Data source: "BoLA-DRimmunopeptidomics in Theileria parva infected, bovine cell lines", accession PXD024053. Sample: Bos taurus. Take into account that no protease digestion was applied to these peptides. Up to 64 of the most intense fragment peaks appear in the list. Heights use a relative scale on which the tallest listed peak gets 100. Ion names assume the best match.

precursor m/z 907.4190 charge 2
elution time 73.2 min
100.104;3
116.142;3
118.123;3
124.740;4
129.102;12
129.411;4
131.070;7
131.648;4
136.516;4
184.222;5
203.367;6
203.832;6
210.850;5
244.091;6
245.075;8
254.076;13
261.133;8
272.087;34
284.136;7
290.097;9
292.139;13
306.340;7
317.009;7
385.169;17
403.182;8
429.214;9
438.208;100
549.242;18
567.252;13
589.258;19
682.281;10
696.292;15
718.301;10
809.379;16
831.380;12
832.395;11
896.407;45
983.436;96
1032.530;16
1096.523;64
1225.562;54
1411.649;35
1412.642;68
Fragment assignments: 272.087 is b3-H2O | 284.136 is y2 | 290.097 is b3 | 292.139 is internal PGH | 385.169 is b4-H2O | 403.182 is b4 | 429.214 is internal IWE | 438.208 is y4 | 549.242 is y5-H2O | 567.252 is y5 | 589.258 is b5 | 696.292 is y6 | 718.301 is b6 | 809.379 is y7 | 831.380 is b7 | 896.407 is y8 | 983.436 is y9 | 1096.523 is y10 | 1225.562 is y11 | 1411.649 is y12
Proposed sequence: DSSIWELSSLEEPGHQ - confident, 99%
Modified residues: none; Calculated mass: 1812.8166 Da; Bonds covered: 11 of 15; Measured neutral mass: 1812.823 Da; Order not shown by the fragments: D1-S3, P13-G14, H15-Q16